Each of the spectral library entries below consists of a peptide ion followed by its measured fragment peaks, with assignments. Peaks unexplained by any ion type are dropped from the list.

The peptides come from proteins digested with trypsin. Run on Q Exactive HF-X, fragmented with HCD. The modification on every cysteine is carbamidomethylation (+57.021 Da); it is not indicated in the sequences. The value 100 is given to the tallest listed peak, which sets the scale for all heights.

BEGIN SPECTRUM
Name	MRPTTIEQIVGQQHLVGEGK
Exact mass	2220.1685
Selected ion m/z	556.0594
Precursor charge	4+
m/z,интенсивность,отнесение
101.07,20.05,imm Q
102.06,25.40,imm E
110.07,15.81,imm H
129.10,42.18,y1-H2O
130.09,15.50,y1-NH3
147.11,28.80,y1
185.17,38.56,internal IV-CO
187.15,15.98,internal TI-CO
197.13,12.69,internal TI-H2O
204.14,48.04,y2
213.16,24.98,internal IV
215.14,23.08,internal TI
240.10,23.17,internal EQ-H2O
243.14,16.64,internal IE
258.11,16.01,internal EQ
288.15,14.04,b2
371.20,15.77,internal IEQ
390.20,39.72,y4
415.22,20.28,b7 2+
425.24,11.94,y8-H2O 2+
425.73,18.34,y8-NH3 2+
479.25,11.97,b8 2+
489.27,25.63,y5
518.27,15.28,y10-NH3 2+
526.78,74.91,y10 2+
569.29,29.89,b5-H2O
576.32,100.00,y11 2+
587.30,82.45,b5
602.36,17.70,y6
632.86,30.55,y12 2+
672.40,19.46,a6
687.89,13.31,y13-H2O 2+
688.38,23.24,y13-NH3 2+
700.39,66.81,b6
739.42,18.27,y7
829.44,40.18,b7
850.45,19.98,y8-NH3
867.48,22.36,y8
957.50,40.67,b8
1052.56,28.01,y10
END SPECTRUM
ID confidence: firm, 99%

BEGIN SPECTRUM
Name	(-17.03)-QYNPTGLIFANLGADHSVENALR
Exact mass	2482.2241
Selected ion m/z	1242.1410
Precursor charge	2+
m/z,интенсивность,отнесение
171.12,12.47,internal GL
175.12,22.29,y1
199.11,8.24,internal PT
238.12,7.19,internal PTG-H2O
256.13,7.75,internal PTG
288.21,6.25,y2
369.22,14.34,internal PTGL
389.15,17.21,b3
473.29,19.53,y4
569.24,29.79,b5-H2O
587.25,26.87,b5
602.33,21.27,y5
626.27,100.00,b6-H2O
629.38,10.48,internal PTGLIF
644.28,57.19,b6
701.41,13.28,y6
729.36,11.48,a7
757.36,81.94,b7
771.41,7.65,y7-NH3
788.43,22.26,y7
807.42,23.31,y15 2+
863.96,13.65,y16 2+
870.45,35.52,b8
925.50,46.00,y8
949.01,11.77,y18 2+
949.51,16.30,y18 2+ isotope
1017.51,7.67,b9
1039.55,9.82,y20-NH3 2+
1040.53,17.48,y9
1048.06,35.19,y20 2+
1111.56,13.88,y10
1168.59,65.74,y11
1233.63,36.29,precursor-NH3 2+
1281.67,19.26,y12
1315.69,11.22,b12
1395.71,32.44,y13
1466.75,36.58,y14
1613.83,50.06,y15
1726.91,19.02,y16
END SPECTRUM
ID confidence: firm, 99%

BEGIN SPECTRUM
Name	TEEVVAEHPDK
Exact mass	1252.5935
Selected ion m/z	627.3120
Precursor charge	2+
m/z,интенсивность,отнесение
110.07,21.61,imm H
129.10,26.50,y1-H2O
203.11,89.18,a2
231.10,100.00,b2
342.13,18.49,b3-H2O
359.20,23.48,y3
360.14,81.18,b3
459.22,31.11,b4
696.34,54.05,y6
795.41,60.32,y7
894.47,35.73,y8
1023.53,51.00,y9
END SPECTRUM
ID confidence: firm, 99%